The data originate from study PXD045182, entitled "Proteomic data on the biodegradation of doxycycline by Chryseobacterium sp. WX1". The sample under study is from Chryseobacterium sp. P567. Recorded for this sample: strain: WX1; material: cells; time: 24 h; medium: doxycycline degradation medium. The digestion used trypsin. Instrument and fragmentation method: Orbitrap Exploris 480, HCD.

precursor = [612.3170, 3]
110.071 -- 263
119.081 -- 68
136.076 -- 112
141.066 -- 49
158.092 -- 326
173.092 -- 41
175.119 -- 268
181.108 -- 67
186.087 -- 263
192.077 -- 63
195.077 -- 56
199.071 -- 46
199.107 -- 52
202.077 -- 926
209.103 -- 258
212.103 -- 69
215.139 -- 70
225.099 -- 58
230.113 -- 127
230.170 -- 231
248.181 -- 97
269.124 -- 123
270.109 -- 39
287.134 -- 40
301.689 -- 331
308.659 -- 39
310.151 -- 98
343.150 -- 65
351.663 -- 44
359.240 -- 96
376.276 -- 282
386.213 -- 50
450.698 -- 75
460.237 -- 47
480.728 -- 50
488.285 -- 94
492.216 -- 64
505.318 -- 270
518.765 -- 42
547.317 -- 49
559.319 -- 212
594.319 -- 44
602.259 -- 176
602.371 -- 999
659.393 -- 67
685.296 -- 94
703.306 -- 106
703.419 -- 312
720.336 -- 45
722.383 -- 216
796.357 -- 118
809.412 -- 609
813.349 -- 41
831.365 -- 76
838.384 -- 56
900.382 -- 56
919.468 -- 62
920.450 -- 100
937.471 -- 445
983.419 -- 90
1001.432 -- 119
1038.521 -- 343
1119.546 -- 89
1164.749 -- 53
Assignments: y1 +K[TMT6plex] at 376.28, y2 +E at 505.32, y3 +P at 602.37, y3²⁺ at 301.69, y4 +T at 703.42, b2 +AH at 209.10, b3 +T at 310.15, b5 +YE at 602.26, b6 +T at 703.31, b7 +Q at 831.37, b6-H2O at 685.30, b6-H2O²⁺ at 343.15, b7-H2O at 813.35, b8-H2O at 900.38, b8-H2O²⁺ at 450.70, b9-H2O at 1001.43, a2 at 181.11, imm(H) at 110.07, imm(Y) at 136.08, tag ion at 230.17
Shortlist:
- AHTYETQSTITPEK[TMT6plex] (confidence 99%)
Formula: C77[13C]4H128N19[15N]O28 | Calculated mass: 1833.9311 Da | Error: -1.1 ppm | Bond coverage: 9 of 13 | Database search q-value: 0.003 | Order not shown by the fragments: A1-H2, Y4-E5, S8-I10